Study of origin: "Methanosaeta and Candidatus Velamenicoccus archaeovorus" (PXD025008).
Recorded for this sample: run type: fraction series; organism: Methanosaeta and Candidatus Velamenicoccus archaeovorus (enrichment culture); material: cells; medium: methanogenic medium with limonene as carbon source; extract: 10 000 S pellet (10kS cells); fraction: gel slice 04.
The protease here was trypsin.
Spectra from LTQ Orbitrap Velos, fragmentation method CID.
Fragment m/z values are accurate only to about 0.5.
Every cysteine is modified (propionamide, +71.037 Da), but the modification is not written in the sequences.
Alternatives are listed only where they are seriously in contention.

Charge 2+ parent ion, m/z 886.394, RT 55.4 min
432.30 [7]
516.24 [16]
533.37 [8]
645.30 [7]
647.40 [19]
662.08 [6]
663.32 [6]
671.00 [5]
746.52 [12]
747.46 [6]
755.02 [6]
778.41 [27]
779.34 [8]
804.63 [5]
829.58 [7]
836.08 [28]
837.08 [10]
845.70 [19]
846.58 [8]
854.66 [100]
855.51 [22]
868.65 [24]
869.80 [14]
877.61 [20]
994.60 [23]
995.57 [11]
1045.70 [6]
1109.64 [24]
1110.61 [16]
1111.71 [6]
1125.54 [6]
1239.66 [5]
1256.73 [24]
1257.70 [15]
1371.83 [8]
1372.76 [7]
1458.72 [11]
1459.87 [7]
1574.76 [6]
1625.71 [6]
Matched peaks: 432.30: y3, 533.37: y4, 647.40: y5, 746.52: y6, 994.60: y8, 1109.64: y9, 1256.73: y10, 1371.83: y11, 1458.72: y12, 836.08: y14++, 516.24: b5, 663.32: b6, 778.41: b7, 1125.54: b10, 1625.71: b14, 645.30: b6-H2O, 877.61: parent-H2O++, 747.46: y6 isotope, 779.34: b7 isotope, 995.57: y8 isotope, 1110.61: y9 isotope, 1257.70: y10 isotope, 1372.76: y11 isotope, 1459.87: y12 isotope
Putative peptide: TPDSDFDTM(+15.99)VNTWVK (secure)
Modified residues: oxidation on M9; Chemical formula: C77H114N18O28S; Calculated monoisotopic mass: 1770.7771 Da; Cleavages seen: 11 of 14; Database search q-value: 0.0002; Order not shown by the fragments: P2-D3, T8-M9, W13-V14